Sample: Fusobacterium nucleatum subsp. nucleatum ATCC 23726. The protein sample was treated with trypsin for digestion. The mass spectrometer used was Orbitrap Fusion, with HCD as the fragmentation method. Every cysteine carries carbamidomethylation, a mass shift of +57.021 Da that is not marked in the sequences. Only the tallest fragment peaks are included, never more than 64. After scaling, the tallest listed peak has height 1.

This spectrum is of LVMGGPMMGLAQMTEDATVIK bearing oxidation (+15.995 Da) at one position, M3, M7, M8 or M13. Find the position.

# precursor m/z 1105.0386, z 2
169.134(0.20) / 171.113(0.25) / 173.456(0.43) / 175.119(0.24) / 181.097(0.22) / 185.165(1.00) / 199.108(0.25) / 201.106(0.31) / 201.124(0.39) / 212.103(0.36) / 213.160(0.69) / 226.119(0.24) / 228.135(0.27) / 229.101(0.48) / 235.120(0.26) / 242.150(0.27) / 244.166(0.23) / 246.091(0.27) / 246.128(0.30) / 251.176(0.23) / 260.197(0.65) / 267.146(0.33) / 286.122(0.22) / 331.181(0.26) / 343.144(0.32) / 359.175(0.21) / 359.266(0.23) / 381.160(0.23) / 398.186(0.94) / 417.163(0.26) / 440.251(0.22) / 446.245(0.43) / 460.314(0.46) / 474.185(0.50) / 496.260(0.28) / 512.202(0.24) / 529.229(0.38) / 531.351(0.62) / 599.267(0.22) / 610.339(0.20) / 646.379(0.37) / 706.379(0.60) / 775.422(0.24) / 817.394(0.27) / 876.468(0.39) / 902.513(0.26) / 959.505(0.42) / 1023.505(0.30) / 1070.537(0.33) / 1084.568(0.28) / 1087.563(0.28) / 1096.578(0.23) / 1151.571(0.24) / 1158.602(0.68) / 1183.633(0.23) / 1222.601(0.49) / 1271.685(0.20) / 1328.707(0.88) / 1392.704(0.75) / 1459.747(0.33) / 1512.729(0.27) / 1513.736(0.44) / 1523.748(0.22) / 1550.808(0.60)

y9 at 1023.505, y11 at 1222.601 and y13 at 1392.704 will fit M13 but will not fit M8. M13 fits y9 at 1023.505, y11 at 1222.601 and y13 at 1392.704; the alternative, M7, fails to. The assignment to M13 agrees with y9 at 1023.505, y11 at 1222.601 and y13 at 1392.704, while the assignment to M3 does not. The modification lies on M13, hence LVMGGPMMGLAQM(ox)TEDATVIK.

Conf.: confident, 99%
Peak identities:
- 185.165: a2
- 1328.707: y13-CH4SO
- 1392.704: y13
- 213.160: b2
- 1158.602: y11-CH4SO
- 260.197: y2
- 531.351: y5
- 1222.601: y11
- 460.314: y4
- 959.505: y9-CH4SO
- 876.468: y8
- 646.379: y6
- 212.103: int. GGP
- 1459.747: y14-CH4SO
- 343.144: int. MGGP
- 1023.505: y9
- 1087.563: y10-CH4SO
- 246.091: int. MGG
- 242.150: int. GLA
- 417.163: int. GPMM
- 1151.571: y10
- 775.422: y7
- 359.266: y3
- 286.122: int. GPM
- 1523.748: y14
- 1271.685: y12-CH4SO